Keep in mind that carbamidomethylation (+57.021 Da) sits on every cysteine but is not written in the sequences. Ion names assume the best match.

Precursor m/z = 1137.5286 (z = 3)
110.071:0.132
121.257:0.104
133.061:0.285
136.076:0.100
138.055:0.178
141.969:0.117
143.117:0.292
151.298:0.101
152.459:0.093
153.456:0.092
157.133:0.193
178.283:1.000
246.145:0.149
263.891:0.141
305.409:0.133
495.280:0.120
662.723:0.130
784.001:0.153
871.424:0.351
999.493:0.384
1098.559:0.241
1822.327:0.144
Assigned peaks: 133.06 y1+; 246.15 y2+; 871.42 b8+; 999.49 b9+; 1098.56 b10+; 143.12 a2+; 110.07 imm(H); 136.08 imm(Y)
Interpretation: GILGYTEHQVVSSDFNSDTHSSTFDAGAGIALN (60%); alternatively something else (40%)
Observed mass: 3409.564 Da

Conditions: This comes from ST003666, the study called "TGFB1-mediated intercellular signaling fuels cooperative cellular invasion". Organism: Homo sapiens. The sample: material: conditioned medium; strain: leader subpopulation. The digest was prepared with trypsin. Run on Thermo Orbitrap Fusion Lumos Tribrid, fragmented with HCD.